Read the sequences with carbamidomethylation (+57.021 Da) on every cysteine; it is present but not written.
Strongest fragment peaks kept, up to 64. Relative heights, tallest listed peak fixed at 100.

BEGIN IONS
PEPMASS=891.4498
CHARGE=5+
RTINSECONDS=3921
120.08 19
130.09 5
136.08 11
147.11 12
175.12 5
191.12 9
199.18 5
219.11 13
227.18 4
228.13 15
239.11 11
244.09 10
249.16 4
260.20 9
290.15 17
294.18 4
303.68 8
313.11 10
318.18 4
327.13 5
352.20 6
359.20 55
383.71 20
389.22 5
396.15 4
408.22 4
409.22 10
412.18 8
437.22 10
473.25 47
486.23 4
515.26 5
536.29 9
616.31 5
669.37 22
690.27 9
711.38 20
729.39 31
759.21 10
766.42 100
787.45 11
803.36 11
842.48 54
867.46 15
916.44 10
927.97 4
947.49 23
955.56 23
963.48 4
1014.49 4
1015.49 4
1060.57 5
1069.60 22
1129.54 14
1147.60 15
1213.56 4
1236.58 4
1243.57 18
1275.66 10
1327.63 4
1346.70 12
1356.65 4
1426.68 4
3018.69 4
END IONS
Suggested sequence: THLYTLILNPDNSFEILVDQSVVNSGNLLNDM(ox)TPPVNPSR, 0.90
Modified residues: oxidation on M32; Molecular formula: C195H310N52O65S; Calculated monoisotopic mass: 4452.2271 Da; Explained intensity: 67%; Bond coverage: 17 of 39; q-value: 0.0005; Protein match: Calnexin (CANX, P27824); Location: 235-274; Order taken from the database: T1-H2, P10-L28, D31-M32, P35-V36, P38-S39
Fragment matches: 120.08 (imm F), 136.08 (imm Y), 175.12 (y1+), 199.18 (int. LI-CO), 227.18 (int. LI), 228.13 (int. LN), 239.11 (b2+), 244.09 (int. DQ), 294.18 (int. PPV), 327.13 (int. NPD), 352.20 (b3+), 359.20 (y3+), 383.71 (y7++), 408.22 (int. PPVN), 473.25 (y4+), 515.26 (b4+), 616.31 (b5+), 669.37 (y6+), 690.27 (int. PDNSFE), 711.38 (b6-H2O+), 729.39 (b6+), 766.42 (y7+), 842.48 (b7+), 867.46 (y8+), 927.97 (b16-NH3++), 955.56 (b8+), 1069.60 (b9+), 1129.54 (y10+), 1243.57 (y11+), 1356.65 (y12+)
Probable co-eluting peptide: AFAFVTFADDQIAQSLCGEDLIIK, 3+, precursor 891.45. Ions: 147.11 (y1+), 219.11 (b2+), 260.20 (y2+), 290.15 (b3+), 437.22 (b4+), 536.29 (b5+), 787.45 (y7+), 947.49 (y8+), 1060.57 (y9+), 1147.60 (y10+), 1275.66 (y11+), 1346.70 (y12+)

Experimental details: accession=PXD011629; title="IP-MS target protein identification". Protein cleavage by trypsin. Fragmentation mode: HCD.